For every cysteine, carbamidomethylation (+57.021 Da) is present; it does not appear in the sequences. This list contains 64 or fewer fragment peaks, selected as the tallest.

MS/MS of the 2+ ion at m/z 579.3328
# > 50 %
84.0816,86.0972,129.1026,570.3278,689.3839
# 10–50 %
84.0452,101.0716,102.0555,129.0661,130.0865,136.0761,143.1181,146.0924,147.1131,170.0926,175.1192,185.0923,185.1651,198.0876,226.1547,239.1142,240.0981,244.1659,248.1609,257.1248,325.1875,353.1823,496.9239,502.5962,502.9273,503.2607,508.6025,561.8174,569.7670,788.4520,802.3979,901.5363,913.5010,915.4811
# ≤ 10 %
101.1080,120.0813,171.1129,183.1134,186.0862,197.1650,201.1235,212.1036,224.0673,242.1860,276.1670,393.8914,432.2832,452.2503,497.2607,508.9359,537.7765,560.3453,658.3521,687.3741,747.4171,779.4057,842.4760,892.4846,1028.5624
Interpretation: QQLVEQAITK, 0.99
Molecular formula: C50H88N14O17; Theoretical neutral mass: 1156.6452 Da; Precursor error: +5.1 ppm; Bond coverage: 7 of 9; Stretches of unproven order: A7-I8
Assigned peaks: 84.0452 E-H2O immonium, 84.0816 K-NH3 immonium, 86.0972 L/I immonium, 101.0716 a1, 101.1080 K immonium, 102.0555 E immonium, 129.1026 y1-H2O, 130.0865 y1-NH3, 147.1131 y1, 239.1142 b2-H2O, 240.0981 b2-NH3, 248.1609 y2, 257.1248 b2, 353.1823 b3-NH3, 432.2832 y4, 452.2503 b4-NH3, 560.3453 y5, 570.3278 precursor-H2O(2+), 689.3839 y6, 779.4057 b7-H2O, 788.4520 y7, 892.4846 b8-H2O, 901.5363 y8

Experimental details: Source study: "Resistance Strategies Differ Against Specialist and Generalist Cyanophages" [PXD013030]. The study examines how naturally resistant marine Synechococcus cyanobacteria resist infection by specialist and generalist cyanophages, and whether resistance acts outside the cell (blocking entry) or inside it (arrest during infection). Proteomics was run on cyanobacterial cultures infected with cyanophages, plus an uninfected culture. Sample conditions: organism: Synechococcus; treatment: cyanophage infection. The proteins were cleaved with trypsin. Fragmentation by HCD; spectra measured on Q Exactive.